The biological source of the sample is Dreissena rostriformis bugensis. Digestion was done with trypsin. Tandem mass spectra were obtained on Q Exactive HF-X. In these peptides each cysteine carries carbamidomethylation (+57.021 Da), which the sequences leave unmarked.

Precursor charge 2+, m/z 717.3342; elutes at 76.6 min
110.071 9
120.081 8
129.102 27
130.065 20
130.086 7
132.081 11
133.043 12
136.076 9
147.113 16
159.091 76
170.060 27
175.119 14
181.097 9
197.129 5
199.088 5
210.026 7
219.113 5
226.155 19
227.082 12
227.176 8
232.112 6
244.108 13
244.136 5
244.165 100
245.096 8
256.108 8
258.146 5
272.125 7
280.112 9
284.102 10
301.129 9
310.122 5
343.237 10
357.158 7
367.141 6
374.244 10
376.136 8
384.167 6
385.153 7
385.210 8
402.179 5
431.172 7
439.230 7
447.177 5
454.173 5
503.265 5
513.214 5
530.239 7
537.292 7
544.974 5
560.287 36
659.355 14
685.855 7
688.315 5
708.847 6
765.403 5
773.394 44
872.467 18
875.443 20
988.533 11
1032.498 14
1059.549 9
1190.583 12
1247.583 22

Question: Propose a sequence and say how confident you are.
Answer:
1. WGGTCVNVGCVPK, probability 99%

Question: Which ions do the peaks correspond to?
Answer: 244.165 = y2+; 159.091 = immonium W; 773.394 = y7+; 560.287 = y5+; 129.102 = y1-H2O+; 1247.583 = y12+; 226.155 = y2-H2O+; 872.467 = y8+; 147.113 = y1+; 1032.498 = y9+; 659.355 = y6+; 244.108 = b2+; 133.043 = immonium C(cam); 343.237 = y3+; 301.129 = b3+; 357.158 = int. CVP; 431.172 = int. NVGC; 130.086 = y1-NH3+; 384.167 = b4-H2O+; 503.265 = y4+; 402.179 = b4+; 197.129 = int. VP

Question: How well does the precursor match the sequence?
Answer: That is an error of -3.7 ppm, since the calculated m/z is 717.3368.

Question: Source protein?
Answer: Glutathione reductase (DPMN_140831, A0A9D4GC94, Dreissena polymorpha), residues 50 to 62.

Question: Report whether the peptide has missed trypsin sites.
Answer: Count: 0.